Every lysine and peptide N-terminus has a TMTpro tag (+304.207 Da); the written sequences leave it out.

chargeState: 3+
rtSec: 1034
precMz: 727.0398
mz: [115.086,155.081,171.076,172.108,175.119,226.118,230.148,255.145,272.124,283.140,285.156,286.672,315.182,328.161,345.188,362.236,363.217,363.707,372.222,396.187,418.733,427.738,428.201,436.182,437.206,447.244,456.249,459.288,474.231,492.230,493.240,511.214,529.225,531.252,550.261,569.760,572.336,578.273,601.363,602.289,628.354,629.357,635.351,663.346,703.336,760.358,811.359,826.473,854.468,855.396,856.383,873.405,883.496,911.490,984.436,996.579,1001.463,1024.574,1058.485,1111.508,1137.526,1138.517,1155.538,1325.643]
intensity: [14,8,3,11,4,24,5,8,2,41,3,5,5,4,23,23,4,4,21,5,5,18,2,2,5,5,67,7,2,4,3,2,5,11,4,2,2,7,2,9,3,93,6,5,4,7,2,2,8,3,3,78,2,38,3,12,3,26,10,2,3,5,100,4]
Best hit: GPP[Oxidation]GPQGLPGQP[Oxidation]GTAGEP[Oxidation]GR
Confidence: 75%
Observed mass: 2178.098 Da
What each peak is:
ion	m/z
y12	1155.538
b4	629.357
y9	873.405
int. GPQ	283.140
b7	911.490
b8	1024.574
int. PQ	226.118
y3	345.188
b1	362.236
a8	996.579
y5	531.252
y11	1058.485
y6	602.289
b6	854.468
int. GP	155.081
y12++	578.273
y8	760.358
b2	459.288
y12-NH3	1138.517
int. P[Oxidation]GPQ	396.187
int. P[Oxidation]GTAGE	529.225
y9++	437.206
y10-H2O++	492.230
y3-NH3	328.161
y14	1325.643
y7	703.336
int. PP[Oxidation]GPQG	550.261
y1	175.119
y9-NH3	856.383
int. PP[Oxidation]GPQ	493.240
y12-H2O	1137.526
int. P[Oxidation]G	171.076
y10	1001.463
y10-NH3	984.436
y9-H2O	855.396
y9-H2O++	428.201
a4	601.363
int. P[Oxidation]GT	272.124
a7	883.496
b3	572.336
y12-NH3++	569.760
a6	826.473
y4	474.231

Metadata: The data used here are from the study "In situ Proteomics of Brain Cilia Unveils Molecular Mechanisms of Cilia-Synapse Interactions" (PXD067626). Organism(s): Mus musculus. Recorded for this sample: extract: streptavidin-enriched biotinylated proteins; fraction: fraction 4. enzyme=trypsin. The fragmentation method was HCD.